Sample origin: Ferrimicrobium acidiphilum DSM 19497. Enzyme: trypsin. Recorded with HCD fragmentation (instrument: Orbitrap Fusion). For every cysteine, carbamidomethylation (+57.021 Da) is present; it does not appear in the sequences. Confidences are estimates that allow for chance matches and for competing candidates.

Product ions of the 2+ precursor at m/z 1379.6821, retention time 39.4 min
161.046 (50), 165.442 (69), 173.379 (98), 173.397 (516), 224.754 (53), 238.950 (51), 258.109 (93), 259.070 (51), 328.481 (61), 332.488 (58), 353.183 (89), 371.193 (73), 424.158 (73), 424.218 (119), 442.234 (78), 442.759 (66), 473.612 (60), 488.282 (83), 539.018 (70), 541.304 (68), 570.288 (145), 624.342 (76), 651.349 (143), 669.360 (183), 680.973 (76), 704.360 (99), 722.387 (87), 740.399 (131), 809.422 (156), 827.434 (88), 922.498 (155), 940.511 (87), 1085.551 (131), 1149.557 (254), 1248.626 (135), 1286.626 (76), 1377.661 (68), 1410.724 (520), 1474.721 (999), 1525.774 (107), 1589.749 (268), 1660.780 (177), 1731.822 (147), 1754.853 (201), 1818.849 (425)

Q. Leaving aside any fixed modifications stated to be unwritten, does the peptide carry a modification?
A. Yes, as follows: oxidation on M19.

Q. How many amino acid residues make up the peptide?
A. The peptide has 26 residues.

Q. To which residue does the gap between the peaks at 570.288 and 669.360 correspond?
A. The residue mass of valine (V) is 99.068, which matches the gap of 99.072.

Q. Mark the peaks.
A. 258.11 = b2; 353.18 = b3-H2O; 371.19 = b3; 424.22 = b4-H2O; 442.23 = b4; 488.28 = y4; 570.29 = b5; 651.35 = b6-H2O; 669.36 = b6; 704.36 = y6; 722.39 = b7-H2O; 740.40 = b7; 809.42 = b8-H2O; 827.43 = b8; 922.50 = b9-H2O; 940.51 = b9; 1149.56 = y10; 1248.63 = y11; 1377.66 = y12; 1410.72 = y13-CH4SO; 1474.72 = y13; 1589.75 = y14; 1660.78 = y15; 1731.82 = y16; 1754.85 = y17-CH4SO; 1818.85 = y17

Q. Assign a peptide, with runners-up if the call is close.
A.
- EQIAQVASISAADPEVGQM[Oxidation]ISEAIER	0.99

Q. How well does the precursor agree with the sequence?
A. Since the calculated m/z is 1379.6818, the error works out to +0.2 ppm.

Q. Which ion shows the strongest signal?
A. m/z 1474.721 is labelled y13, which refers to the last 13 residues (PEVGQMISEAIER), charge 1+.